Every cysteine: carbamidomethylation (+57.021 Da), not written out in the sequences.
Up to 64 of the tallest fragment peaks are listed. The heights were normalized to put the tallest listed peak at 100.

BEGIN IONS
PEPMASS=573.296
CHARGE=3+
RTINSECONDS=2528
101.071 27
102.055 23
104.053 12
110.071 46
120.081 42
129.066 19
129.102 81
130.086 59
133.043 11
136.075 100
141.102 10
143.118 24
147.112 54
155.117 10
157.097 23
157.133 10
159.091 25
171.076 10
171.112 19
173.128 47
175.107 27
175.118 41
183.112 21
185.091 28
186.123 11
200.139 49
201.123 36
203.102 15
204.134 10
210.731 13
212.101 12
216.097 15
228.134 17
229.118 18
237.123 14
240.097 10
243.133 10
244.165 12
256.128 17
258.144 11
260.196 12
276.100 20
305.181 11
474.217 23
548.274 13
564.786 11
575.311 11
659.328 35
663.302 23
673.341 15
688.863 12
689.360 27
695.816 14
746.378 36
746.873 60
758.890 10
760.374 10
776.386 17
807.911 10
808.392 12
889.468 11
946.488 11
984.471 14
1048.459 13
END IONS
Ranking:
1. TTAVLDGDHYILNGTK	very likely, 90%
Calculated mass: 1716.8683 Da | Matched intensity: 32% | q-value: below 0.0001 | Stretches of unproven order: A3-V4, L5-N13, G14-T15
Annotation: immonium Y 136.075, y1-H2O 129.102, y1-NH3 130.086, y1 147.112, immonium H 110.071, b2-H2O 185.091, a2 175.107, b3-H2O 256.128, y12²⁺ 673.341, b2 203.102, y5-NH3²⁺ 258.144, y3 305.181

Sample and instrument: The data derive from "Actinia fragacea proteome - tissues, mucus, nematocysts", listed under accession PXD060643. The sample under study is from Actinia fragacea. Sample conditions: material: nematocysts; extract: SDT buffer protein extract, trypsin digest. The digestion used trypsin. The data come from Q Exactive HF.